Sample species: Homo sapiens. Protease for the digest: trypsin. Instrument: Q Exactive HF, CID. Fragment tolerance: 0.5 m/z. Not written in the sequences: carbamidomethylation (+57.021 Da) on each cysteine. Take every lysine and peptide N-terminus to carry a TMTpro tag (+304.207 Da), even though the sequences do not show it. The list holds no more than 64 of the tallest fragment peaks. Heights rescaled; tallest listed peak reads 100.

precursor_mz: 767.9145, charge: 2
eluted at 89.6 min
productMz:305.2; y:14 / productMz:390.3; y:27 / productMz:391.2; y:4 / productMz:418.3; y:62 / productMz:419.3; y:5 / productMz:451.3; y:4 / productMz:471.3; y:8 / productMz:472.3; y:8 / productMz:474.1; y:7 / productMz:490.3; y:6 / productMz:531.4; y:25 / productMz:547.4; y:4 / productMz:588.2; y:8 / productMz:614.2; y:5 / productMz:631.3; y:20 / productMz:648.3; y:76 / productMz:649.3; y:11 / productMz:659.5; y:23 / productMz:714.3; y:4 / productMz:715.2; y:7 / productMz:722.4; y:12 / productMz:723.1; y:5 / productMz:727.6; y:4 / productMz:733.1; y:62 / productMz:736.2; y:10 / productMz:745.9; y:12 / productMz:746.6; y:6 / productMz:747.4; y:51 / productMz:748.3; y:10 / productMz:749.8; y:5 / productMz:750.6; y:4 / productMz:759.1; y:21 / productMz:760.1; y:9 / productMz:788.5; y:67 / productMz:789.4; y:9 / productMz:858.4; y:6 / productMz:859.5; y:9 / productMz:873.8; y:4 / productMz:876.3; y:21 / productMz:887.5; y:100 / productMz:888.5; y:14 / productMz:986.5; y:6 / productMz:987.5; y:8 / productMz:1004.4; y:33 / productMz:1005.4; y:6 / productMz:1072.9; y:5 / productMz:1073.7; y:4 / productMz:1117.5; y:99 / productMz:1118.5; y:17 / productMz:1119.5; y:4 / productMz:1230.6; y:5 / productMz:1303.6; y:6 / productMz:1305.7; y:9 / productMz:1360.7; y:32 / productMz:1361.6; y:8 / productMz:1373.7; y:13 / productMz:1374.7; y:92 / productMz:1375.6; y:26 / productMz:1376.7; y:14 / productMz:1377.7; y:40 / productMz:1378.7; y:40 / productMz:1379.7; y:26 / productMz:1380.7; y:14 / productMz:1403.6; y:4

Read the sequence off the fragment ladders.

Precursor m/z 767.9145 at 2+ works out to 1533.814 Da neutral mass.

y series read C-terminus first; origin at water plus a proton (19.018):
y? 391.2: +372.2 = a mass that would fit W + W
y? 648.3: +257.1 = maybe A + W, or C(+57.02) + P, or E + Q, or R + T; order not shown
y? 747.4: +99.1 = V
y? 876.3: +128.9 = E
y? 1004.4: +128.1 = Q
y? 1117.5: +113.1 = L/I
Step from the final y ion to the whole peptide (MH+): 417.3 = L/I with the terminal +304.21

From the N-terminus, the b series, with one proton (1.007) as its origin:
b1 418.3: +417.3 = L/I with the terminal +304.21
b2 531.4: +113.1 = L/I
b3 659.5: +128.1 = Q
b4 788.5: +129.0 = E
b5 887.5: +99.0 = V
b? 1360.7: +473.2 = a stretch that the mass alone does not identify
Last b -> MH+ - H2O (whole peptide): 156.1 = R

Between the cleavages of b 1360.7 and y 391.2, by the precursor mass: 216.1 = maybe D + T, or E + S; order not shown

Combined: LLQEV{257.1}{216.1}R. These steps give only the mass of each gap. Each L may be isoleucine.

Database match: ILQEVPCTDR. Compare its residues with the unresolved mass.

257.1 = PC[Carbamidomethyl] (calculated 257.083)
216.1 = TD (calculated 216.075)
The whole peptide comes to 1533.815 Da, against 1533.814 measured.

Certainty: 0.99
Annotated peaks: 390.3 -> a1; 391.2 -> y3; 418.3 -> b1; 419.3 -> b1 iso1; 531.4 -> b2; 631.3 -> y5-NH3; 648.3 -> y5; 649.3 -> y5 iso1; 659.5 -> b3; 747.4 -> y6; 748.3 -> y6 iso1; 759.1 -> prec-H2O++; 788.5 -> b4; 789.4 -> b4 iso1; 858.4 -> y7-H2O; 859.5 -> a5; 876.3 -> y7; 887.5 -> b5; 888.5 -> b5 iso1; 986.5 -> y8-H2O; 987.5 -> y8-NH3; 1004.4 -> y8; 1005.4 -> y8 iso1; 1117.5 -> y9; 1118.5 -> y9 iso1; 1360.7 -> b9; 1361.6 -> b9 iso1